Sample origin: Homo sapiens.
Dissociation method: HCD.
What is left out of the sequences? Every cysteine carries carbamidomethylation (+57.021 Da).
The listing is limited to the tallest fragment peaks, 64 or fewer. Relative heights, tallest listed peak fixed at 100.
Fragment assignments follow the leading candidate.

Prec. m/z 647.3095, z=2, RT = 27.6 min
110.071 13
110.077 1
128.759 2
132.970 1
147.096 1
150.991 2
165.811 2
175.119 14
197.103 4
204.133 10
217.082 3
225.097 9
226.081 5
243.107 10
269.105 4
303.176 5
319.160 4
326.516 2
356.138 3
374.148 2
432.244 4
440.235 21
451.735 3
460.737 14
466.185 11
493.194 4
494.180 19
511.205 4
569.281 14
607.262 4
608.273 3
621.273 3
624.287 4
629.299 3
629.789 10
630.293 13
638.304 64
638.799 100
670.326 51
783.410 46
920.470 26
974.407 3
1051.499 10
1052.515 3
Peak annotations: [(638.80, "prec-NH3++"), (638.30, "prec-H2O++"), (670.33, "y5"), (783.41, "y6"), (920.47, "y7"), (440.24, "y3"), (494.18, "b4-NH3"), (569.28, "y4"), (460.74, "y7++"), (175.12, "y1"), (110.07, "Imm-H"), (1051.50, "y8"), (243.11, "b2"), (225.10, "b2-H2O"), (303.18, "y2"), (226.08, "b2-NH3"), (607.26, "b5-NH3"), (269.11, "int(MH)"), (624.29, "b5"), (511.21, "b4"), (493.19, "b4-H2O"), (451.74, "y7-H2O++"), (974.41, "b8-NH3"), (356.14, "b3-H2O"), (374.15, "b3")]
Leading candidate: QNMHLTEHQR
Assignment confidence: 99%
Chemical formula: C52H84N20O17S | Error: +0.0 ppm | Protein's organism: Homo sapiens | Stretches of unproven order: Q1-N2